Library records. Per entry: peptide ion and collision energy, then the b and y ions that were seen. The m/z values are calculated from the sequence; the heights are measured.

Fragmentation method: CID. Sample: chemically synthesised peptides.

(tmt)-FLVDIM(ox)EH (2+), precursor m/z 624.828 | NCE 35
285.119 8 y2+
377.239 6 b1+
380.171 2 y6++
432.155 8 y3+
490.323 9 b2+
545.239 42 y4+
589.391 16 b3+
660.266 6 y5+
704.418 100 b4+
759.334 3 y6+
817.502 34 b5+
872.418 5 y7+
964.538 24 b6+
1093.580 56 b7+

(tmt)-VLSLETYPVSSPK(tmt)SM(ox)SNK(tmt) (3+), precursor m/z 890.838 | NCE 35
442.323 20 b2+
529.355 20 b3+
633.368 40 y7++
642.439 20 b4+
720.400 20 y9++
771.481 60 b5+
818.461 100 y11++
872.529 60 b6+
930.548 20 b13++
950.516 40 y13++
1015.037 40 y14++
1035.592 60 b7+
1115.095 40 y16++
1171.638 40 y17++

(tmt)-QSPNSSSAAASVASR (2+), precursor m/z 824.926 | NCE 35
262.151 1 y2+
331.185 2 y7++
333.188 4 y3+
358.229 48 b1+
432.257 6 y4+
445.261 45 b2+
519.289 11 y5+
542.314 1 b3+
590.326 9 y6+
602.799 1 y13++
646.315 2 y14++
656.357 11 b4+
661.363 11 y7+
732.400 9 y8+
743.389 12 b5+
819.432 6 y9+
830.421 4 b6+
906.464 13 y10+
917.453 8 b7+
988.490 15 b8+
993.496 13 y11+
1059.527 19 b9+
1107.539 7 y12+
1130.564 18 b10+
1204.592 100 y13+
1217.596 9 b11+
1291.624 81 y14+
1316.664 7 b12+
1387.702 7 b13+
1474.734 11 b14+

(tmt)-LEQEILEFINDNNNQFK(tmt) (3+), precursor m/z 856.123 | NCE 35
343.254 7 b1+
376.276 78 y1+
383.226 1 y4++
440.248 3 y5++
472.297 3 b2+
497.269 7 y6++
523.344 100 y2+
554.783 8 y7++
600.355 5 b3+
611.804 21 y8++
651.403 36 y3+
668.346 15 y9++
729.398 13 b4+
741.881 29 y10++
765.446 45 y4+
806.402 12 y11++
842.482 32 b5+
862.944 4 y12++
879.489 25 y5+
955.566 26 b6+
993.531 20 y6+
1084.609 78 b7+
1108.558 25 y7+
1112.558 4 y16++
1222.601 44 y8+
1231.677 34 b8+
1335.685 8 y9+
1344.761 53 b9+
1458.804 10 b10+
1482.754 2 y10+
1573.831 7 b11+
1687.874 2 b12+

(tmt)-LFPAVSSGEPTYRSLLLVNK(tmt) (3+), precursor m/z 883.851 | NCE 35
343.254 12 b1+
376.276 5 y1+
490.319 25 y2+
587.375 2 b3+
589.387 7 y3+
658.413 5 b4+
667.922 2 y9++
702.471 7 y4+
757.481 9 b5+
766.972 35 y11++
815.555 5 y5+
817.941 4 b13++
831.493 3 y12++
844.513 4 b6+
860.004 5 y13++
861.457 2 b14++
903.520 3 y14++
917.999 3 b15++
928.639 2 y6+
931.545 2 b7+
947.036 14 y15++
974.541 3 b16++
988.567 2 b8+
996.570 4 y16++
1015.671 6 y7+
1031.083 3 b17++
1032.089 7 y17++
1080.617 100 y18++
1117.609 20 b9+
1137.638 6 b19++
1154.149 46 y19++
1532.936 2 y11+

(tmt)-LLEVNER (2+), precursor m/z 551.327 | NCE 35
175.119 29 y1+
304.162 6 y2+
323.661 2 y5++
343.254 38 b1+
418.204 4 y3+
456.338 30 b2+
517.273 79 y4+
585.381 100 b3+
646.315 17 y5+
684.449 42 b4+
759.400 62 y6+
798.492 40 b5+
927.535 74 b6+

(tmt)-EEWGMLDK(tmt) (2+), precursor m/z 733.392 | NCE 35
359.213 25 b1+
376.276 89 y1+
488.255 47 b2+
491.303 15 y2+
604.387 23 y3+
674.335 24 b3+
735.427 3 y4+
792.449 38 y5+
862.397 22 b5+
975.481 15 b6+
978.528 42 y6+
1090.508 100 b7+
1107.571 20 y7+

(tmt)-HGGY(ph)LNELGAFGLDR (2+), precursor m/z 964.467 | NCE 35
290.146 5 y2+
367.229 43 b1+
368.193 5 y7++
403.230 8 y3+
424.251 13 b2+
460.251 31 y4+
481.272 9 b3+
489.256 2 y9++
540.739 10 b7++
546.278 4 y10++
597.281 6 b8++
602.820 4 y11++
607.320 43 y5+
625.792 17 b9++
661.311 14 b10++
678.357 31 y6+
724.302 14 b4+
734.845 7 b11++
735.378 81 y7+
752.845 4 y13++
763.356 10 b12++
781.356 8 y14++
819.898 11 b13++
837.386 33 b5+
848.462 100 y8+
877.411 19 b14++
951.429 25 b6+
977.505 27 y9+
1080.471 81 b7+
1091.548 32 y10+
1193.555 65 b8+
1204.632 21 y11+
1250.577 32 b9+
1321.614 38 b10+
1447.662 7 y12+
1468.682 30 b11+
1504.683 28 y13+
1525.704 4 b12+
1561.705 98 y14+
1638.788 14 b13+
1753.815 86 b14+

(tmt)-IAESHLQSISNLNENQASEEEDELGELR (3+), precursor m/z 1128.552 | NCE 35
343.254 13 b1+
384.216 23 b5++
414.291 6 b2+
416.214 6 y7++
440.758 16 b6++
474.267 35 y4+
504.787 68 b7++
543.334 42 b3+
545.257 13 y9++
548.303 23 b8++
587.351 48 y5+
604.845 10 b9++
609.778 10 y10++
630.366 35 b4+
648.361 10 b10++
653.294 16 y11++
688.812 6 y12++
705.383 32 b11++
716.394 29 y6+
752.842 23 y13++
761.925 71 b12++
767.425 55 b5+
818.946 61 b13++
831.421 45 y7+
874.384 16 y15++
880.509 52 b6+
883.468 68 b14++
931.406 19 y16++
940.489 77 b15++
960.463 45 y8+
987.948 23 y17++
1004.518 55 b16++
1008.568 48 b7+
1040.037 100 b17++
1083.553 68 b18++
1089.506 77 y9+
1095.600 42 b8+
1145.027 13 y20++
1148.074 23 b19++
1188.543 13 y21++
1208.684 42 b9+
1212.596 42 b20++
1218.548 42 y10+
1252.573 23 y22++
1277.117 65 b21++
1295.716 19 b10+
1305.580 58 y11+
1334.630 32 b22++
1376.618 55 y12+
1377.644 65 y24++
1409.759 16 b11+
1421.160 23 y25++
1455.694 97 b24++
1484.204 39 b25++
1485.682 16 y26++
1504.676 32 y13+
1521.200 16 y27++
1522.843 45 b12+
1548.726 39 b26++
1605.268 48 b27++
1618.719 35 y14+
1636.886 6 b13+
1747.762 13 y15+
1765.928 6 b14+
1861.805 29 y16+

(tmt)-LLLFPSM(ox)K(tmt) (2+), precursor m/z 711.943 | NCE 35
343.254 28 b1+
354.202 2 y4++
376.276 9 y1+
456.338 46 b2+
484.278 21 y6++
523.311 1 y2+
569.422 100 b3+
610.343 6 y3+
716.491 31 b4+
813.544 1 b5+
854.464 38 y5+
900.576 2 b6+
967.548 24 y6+
1047.611 4 b7+
1080.632 15 y7+